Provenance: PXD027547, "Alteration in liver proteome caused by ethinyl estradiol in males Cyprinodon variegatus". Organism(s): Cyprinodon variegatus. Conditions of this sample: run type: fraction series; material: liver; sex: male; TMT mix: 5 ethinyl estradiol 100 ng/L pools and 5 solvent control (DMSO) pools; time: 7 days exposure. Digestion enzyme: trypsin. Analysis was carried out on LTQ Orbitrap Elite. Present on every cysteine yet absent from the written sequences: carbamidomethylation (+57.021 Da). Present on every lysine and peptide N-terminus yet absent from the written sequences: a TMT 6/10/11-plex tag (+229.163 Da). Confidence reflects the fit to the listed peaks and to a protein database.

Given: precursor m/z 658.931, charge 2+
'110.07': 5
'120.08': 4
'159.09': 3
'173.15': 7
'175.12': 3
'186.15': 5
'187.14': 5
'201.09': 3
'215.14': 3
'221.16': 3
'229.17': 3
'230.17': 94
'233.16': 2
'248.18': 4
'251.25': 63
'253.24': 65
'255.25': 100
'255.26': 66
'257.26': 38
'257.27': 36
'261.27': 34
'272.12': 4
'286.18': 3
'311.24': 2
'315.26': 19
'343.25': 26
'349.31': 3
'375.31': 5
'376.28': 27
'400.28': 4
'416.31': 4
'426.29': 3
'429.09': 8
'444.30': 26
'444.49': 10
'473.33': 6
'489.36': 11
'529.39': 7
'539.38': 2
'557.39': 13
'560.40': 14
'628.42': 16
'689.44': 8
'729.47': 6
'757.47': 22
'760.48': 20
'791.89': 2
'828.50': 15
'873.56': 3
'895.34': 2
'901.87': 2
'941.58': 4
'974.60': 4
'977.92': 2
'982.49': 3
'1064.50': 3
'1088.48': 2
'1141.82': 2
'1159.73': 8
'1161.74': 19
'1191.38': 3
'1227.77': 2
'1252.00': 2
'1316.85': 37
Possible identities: {"LTIAEALK": "very high, 99%"}
Explained intensity: 42%
Cleavages seen: 7 of 7
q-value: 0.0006
Precursor neutral mass: 1315.847 Da
Residues the ladder does not order: none
Fragment ions:
y1: 376.28
y2: 489.36
y3: 560.40
y4: 689.44
y5: 760.48
y6: 873.56
y7: 974.60
b1: 343.25
b2: 444.30
b3: 557.39
b4: 628.42
b5: 757.47
b6: 828.50
b7: 941.58
b2-H2O: 426.29
b3-H2O: 539.38
a1: 315.26
a2: 416.31
a3: 529.39
a5: 729.47
parent: 1316.85
int AEA: 272.12
int TIA: 286.18
cleaved tag: 230.17